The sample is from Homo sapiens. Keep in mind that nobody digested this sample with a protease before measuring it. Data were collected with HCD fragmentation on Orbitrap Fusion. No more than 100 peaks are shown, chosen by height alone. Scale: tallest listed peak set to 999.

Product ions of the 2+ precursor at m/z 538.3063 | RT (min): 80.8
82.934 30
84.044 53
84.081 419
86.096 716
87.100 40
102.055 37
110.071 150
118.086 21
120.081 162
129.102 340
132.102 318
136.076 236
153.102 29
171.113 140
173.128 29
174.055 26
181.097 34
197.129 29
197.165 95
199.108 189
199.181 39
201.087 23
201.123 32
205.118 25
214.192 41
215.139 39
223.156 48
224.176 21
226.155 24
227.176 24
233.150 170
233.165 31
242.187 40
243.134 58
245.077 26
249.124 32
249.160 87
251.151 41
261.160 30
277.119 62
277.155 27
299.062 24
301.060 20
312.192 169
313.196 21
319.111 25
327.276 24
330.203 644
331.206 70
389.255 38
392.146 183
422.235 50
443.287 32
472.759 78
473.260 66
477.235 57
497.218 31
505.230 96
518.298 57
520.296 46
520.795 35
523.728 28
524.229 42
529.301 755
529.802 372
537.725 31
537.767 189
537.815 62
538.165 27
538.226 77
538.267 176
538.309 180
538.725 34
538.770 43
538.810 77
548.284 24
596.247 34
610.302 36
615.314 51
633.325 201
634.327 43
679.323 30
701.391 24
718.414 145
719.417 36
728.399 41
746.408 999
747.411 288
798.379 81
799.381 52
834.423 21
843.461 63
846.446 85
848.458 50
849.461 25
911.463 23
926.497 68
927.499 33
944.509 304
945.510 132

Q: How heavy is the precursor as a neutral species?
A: 1074.598 Da, i.e. (m/z − 1.00728) × 2.

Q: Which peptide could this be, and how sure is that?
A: KIFEDIPTL (prob. 99%)

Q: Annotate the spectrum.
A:
- 132.102: y1
- 233.150: y2
- 330.203: y3
- 443.287: y4
- 834.423: y7
- 242.187: b2
- 389.255: b3
- 518.298: b4
- 633.325: b5
- 746.408: b6
- 843.461: b7
- 422.235: b7++
- 944.509: b8
- 472.759: b8++
- 215.139: y2-H2O
- 312.192: y3-H2O
- 224.176: b2-H2O
- 615.314: b5-H2O
- 728.399: b6-H2O
- 926.497: b8-H2O
- 214.192: a2
- 718.414: a6
- 529.301: p-H2O++
- 538.309: p++
- 171.113: internal PT-CO
- 181.097: internal PT-H2O
- 199.108: internal PT
- 233.165: internal IF-CO
- 245.077: internal ED
- 249.124: internal FE-CO
- 261.160: internal IF
- 277.119: internal FE
- 392.146: internal FED
- 505.230: internal IFED
- 84.044: immonium E-H2O
- 84.081: immonium K-NH3
- 86.096: immonium L/I
- 102.055: immonium E
- 120.081: immonium F
- 87.100: immonium L/I isotope
- 313.196: y3-H2O isotope
- 331.206: y3 isotope
- 473.260: b8++ isotope
- 529.802: p-H2O++ isotope
- 538.810: p++ isotope
- 634.327: b5 isotope
- 719.417: a6 isotope
- 747.411: b6 isotope
- 927.499: b8-H2O isotope
- 945.510: b8 isotope

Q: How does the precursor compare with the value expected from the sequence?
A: theoretical_mz=538.3053; error=+1.8 ppm.

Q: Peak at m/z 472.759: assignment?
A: The signal at m/z 472.759 corresponds to b8++, namely the first 8 residues (KIFEDIPT), charge 2+.

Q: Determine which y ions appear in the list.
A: y1, y2, y3, y4 and y7.